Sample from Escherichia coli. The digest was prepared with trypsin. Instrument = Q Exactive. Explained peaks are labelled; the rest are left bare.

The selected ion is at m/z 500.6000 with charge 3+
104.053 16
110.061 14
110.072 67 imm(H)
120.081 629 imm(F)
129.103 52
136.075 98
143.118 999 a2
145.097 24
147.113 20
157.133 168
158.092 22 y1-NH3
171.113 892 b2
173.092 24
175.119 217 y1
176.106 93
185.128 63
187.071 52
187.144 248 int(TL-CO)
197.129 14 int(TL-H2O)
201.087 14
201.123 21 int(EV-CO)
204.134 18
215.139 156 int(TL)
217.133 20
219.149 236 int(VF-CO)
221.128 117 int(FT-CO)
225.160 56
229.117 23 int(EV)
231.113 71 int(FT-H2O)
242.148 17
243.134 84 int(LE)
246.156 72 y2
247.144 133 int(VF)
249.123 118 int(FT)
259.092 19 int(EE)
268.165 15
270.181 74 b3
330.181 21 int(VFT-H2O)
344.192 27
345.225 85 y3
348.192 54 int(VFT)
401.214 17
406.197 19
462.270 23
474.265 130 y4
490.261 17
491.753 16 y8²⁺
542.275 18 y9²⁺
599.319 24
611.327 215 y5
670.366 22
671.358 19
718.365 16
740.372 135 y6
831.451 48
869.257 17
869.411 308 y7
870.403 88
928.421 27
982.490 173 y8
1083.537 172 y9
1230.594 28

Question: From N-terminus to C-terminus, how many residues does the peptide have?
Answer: The peptide is 13 residues long.

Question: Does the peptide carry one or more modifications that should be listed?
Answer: The answer is no.

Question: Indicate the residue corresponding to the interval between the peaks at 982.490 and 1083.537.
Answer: The observed gap, 101.047, agrees with the residue mass of threonine (T), 101.048.

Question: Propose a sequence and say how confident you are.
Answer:
- VAVFTLEEHEVAR | very high, 99%

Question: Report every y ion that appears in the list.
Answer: y1, y2, y3, y4, y5, y6, y7, y8 and y9.

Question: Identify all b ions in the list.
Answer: b2 and b3.

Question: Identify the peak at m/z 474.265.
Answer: The peak at m/z 474.265 is assigned to y4, which represents the last 4 residues (EVAR), charge 1+.

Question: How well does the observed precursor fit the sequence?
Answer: The m/z should be 500.5999 in theory, so the error is +0.1 ppm.